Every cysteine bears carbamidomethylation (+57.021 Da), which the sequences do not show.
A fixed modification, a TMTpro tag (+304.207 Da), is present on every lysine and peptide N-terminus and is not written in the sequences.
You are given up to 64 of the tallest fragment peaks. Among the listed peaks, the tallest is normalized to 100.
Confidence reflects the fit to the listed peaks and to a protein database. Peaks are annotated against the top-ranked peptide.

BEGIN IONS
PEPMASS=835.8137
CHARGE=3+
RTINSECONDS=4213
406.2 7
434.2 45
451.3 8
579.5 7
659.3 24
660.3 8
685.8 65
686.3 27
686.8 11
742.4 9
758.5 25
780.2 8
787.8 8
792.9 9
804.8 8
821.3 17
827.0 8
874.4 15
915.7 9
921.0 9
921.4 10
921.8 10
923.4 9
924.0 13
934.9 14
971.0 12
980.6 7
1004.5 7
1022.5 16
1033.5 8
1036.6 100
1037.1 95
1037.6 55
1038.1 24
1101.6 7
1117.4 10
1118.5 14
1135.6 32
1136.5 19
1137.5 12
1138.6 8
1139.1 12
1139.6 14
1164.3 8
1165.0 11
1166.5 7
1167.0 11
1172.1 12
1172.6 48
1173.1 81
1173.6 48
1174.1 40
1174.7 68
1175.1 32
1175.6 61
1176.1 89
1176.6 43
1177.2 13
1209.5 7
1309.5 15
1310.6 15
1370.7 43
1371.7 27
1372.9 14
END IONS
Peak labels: y1 +K 451.3, y5 923.4, y7 +PR 1176.6, y9 +PP 1370.7, y9^2 685.8, y10^2 +L 742.4, y11^2 +T 792.9, y12^2 +Y 874.4, y13^2 +V 924.0, y15^2 +PQ 1036.6, b1 +E 434.2, b3 +PQ 659.3, b4 +V 758.5, b5 +Y 921.4, b6 +T 1022.5, b7 +L 1135.6, b13^2 921.0, b6-H2O 1004.5, b7-NH3 1118.5, a1 406.2, b3 M+1 660.3, b7 M+1 1136.5, y9 M+1 1371.7
Best match: EPQVYTLPPPREELTK (0.99)
Mods: only the fixed ones
Theoretical neutral mass: 2504.4136 Da
Bond coverage: 10 of 15
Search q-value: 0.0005

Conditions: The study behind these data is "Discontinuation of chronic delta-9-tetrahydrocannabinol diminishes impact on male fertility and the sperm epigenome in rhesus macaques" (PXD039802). The sample material stems from Macaca mulatta. The sample: run type: fraction series; material: seminal fluid; mixed conditions: pre-THC, moderate THC, heavy THC and post-discontinuation samples plus pooled reference. The sample was digested using trypsin. Analysis was carried out on Orbitrap Fusion. The fragment scans are low resolution (about ±0.5 m/z).